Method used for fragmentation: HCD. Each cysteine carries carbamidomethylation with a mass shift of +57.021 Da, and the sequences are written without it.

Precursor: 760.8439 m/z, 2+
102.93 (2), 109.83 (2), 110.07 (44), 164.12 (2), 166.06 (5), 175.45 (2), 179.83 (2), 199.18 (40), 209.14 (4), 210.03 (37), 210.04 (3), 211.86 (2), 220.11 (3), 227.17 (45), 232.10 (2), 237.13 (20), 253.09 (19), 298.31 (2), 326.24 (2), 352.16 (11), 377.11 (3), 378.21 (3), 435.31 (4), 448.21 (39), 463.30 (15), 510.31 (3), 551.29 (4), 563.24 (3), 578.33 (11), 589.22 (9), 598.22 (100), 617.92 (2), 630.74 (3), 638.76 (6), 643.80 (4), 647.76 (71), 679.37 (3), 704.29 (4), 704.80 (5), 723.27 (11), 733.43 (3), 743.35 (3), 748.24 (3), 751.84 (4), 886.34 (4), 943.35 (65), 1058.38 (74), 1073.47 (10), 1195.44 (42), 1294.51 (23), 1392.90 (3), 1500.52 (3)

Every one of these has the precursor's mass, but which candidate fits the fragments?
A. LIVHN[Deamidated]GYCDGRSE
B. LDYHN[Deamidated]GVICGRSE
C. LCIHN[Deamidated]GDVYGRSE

A fits best. Matched b and y ions per candidate: 17 for A, 4 for B and 4 for C.

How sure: 0.99
Peak labels:
* 598.22 = y10++
* 1058.38 = y9
* 647.76 = y11++
* 943.35 = y8
* 227.17 = b2
* 110.07 = imm(H)
* 1195.44 = y10
* 199.18 = a2
* 448.21 = y4
* 1294.51 = y11
* 237.13 = VH internal
* 253.09 = HN[Deamidated] internal
* 463.30 = b4
* 352.16 = VHN[Deamidated] internal
* 723.27 = y6
* 578.33 = b5
* 1073.47 = b9
* 589.22 = y10-H2O++
* 638.76 = y11-H2O++
* 704.80 = y12++ M+1
* 751.84 = precursor-H2O++
* 209.14 = VH-CO internal
* 704.29 = y12++
* 435.31 = a4
* 643.80 = b11++
* 886.34 = y7
* 563.24 = y5
* 326.24 = b3